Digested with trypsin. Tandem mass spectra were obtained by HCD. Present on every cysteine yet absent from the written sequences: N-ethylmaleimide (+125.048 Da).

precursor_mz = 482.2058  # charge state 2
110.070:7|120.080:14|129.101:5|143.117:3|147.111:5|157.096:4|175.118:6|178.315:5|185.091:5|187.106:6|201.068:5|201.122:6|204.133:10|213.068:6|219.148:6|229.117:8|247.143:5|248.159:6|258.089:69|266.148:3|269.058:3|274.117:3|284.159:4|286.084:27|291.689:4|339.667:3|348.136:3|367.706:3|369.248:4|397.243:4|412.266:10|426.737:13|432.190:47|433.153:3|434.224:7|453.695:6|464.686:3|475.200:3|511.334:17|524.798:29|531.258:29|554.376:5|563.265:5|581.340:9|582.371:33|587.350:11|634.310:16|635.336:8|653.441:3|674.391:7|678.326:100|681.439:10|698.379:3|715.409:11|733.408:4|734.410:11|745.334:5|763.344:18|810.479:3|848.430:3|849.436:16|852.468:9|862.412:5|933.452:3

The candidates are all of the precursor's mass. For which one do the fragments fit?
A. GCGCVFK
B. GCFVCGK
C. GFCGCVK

Answer: B, GCFVCGK.

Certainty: 99%
Ions assigned: y1 (147.111), y2 (204.133), y3 (432.190), y4 (531.258), y5 (678.326), y5^2 (339.667), y6^2 (453.695), b2 (286.084), b3 (433.153), y1-H2O (129.101), y2-NH3 (187.106), a2 (258.089), internal FV-CO (219.148), internal FV (247.143), internal CFV (475.200), imm. F (120.080)